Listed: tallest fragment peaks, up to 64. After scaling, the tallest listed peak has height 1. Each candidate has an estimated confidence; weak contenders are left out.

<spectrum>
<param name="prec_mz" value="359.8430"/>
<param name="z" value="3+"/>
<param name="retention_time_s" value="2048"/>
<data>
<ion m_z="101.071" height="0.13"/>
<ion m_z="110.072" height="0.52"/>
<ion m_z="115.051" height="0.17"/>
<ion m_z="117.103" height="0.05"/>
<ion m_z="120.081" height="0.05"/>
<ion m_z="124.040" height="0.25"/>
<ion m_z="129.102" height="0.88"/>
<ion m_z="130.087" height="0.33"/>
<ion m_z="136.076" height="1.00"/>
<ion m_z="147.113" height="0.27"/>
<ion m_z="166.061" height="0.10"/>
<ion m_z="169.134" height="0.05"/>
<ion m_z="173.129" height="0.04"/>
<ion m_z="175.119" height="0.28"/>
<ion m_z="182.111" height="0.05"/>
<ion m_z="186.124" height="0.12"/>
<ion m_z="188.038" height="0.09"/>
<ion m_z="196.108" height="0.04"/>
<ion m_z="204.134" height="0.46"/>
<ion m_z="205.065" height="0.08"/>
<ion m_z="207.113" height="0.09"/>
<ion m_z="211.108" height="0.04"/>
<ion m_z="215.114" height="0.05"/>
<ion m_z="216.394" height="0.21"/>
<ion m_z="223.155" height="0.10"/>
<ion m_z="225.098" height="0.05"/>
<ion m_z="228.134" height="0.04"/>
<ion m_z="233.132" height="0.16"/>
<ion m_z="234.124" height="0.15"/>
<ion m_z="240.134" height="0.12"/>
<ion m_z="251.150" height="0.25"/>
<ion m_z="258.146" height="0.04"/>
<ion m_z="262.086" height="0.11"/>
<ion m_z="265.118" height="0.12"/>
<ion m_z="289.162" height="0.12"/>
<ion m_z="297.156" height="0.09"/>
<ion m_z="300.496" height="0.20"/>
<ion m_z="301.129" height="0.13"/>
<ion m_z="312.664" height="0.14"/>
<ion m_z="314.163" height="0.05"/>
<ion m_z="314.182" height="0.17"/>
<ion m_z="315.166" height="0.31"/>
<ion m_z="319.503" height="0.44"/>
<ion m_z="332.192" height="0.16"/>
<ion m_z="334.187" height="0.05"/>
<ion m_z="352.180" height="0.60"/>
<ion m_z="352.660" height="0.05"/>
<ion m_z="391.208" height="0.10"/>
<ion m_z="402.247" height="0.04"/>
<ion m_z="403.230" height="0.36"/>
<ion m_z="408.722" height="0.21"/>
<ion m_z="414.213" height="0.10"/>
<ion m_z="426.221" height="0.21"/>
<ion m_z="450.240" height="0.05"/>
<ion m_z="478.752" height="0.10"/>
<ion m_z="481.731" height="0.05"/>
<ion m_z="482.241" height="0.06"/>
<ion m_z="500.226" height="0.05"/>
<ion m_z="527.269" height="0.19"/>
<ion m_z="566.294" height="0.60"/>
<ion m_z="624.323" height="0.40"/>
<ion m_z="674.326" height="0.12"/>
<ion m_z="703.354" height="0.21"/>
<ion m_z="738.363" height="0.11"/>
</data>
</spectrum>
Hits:
  GGM(+15.99)LHYAQGK	confident
Modified residues: oxidation on M3
Calculated monoisotopic mass: 1076.5073 Da
Error: -0.1 ppm
Matched intensity: 62%
Cleavages seen: 8 of 9
Residues whose order the peaks leave open: none
Ions assigned: 101.07 Q immonium, 110.07 H immonium, 115.05 b2, 129.10 y1-H2O, 130.09 y1-NH3, 136.08 Y immonium, 147.11 y1, 186.12 y2-H2O, 204.13 y2, 205.07 GM(+15.99) internal, 223.16 LH-CO internal, 251.15 LH internal, 262.09 b3, 301.13 HY internal, 314.18 y3-H2O, 315.17 y3-NH3, 332.19 y3, 352.18 y6^2, 403.23 y4, 408.72 y7^2, 414.21 LHY internal, 450.24 y8-CH4SO^2, 482.24 y8^2, 500.23 HYAQ internal, 566.29 y5, 703.35 y6

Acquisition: Recorded for this sample: organism: microbial mat metagenome (Epsilon- and Gammaproteobacteria); material: filamentous microbial biofilm; setting: shallow-water marine gas vent, about 3 m depth; extract: total protein, Laemmli buffer and urea, in-gel trypsin digest; method: label-free nanoLC-MS/MS, C18, Q Exactive HF, data-dependent acquisition. The peptides result from digestion with trypsin.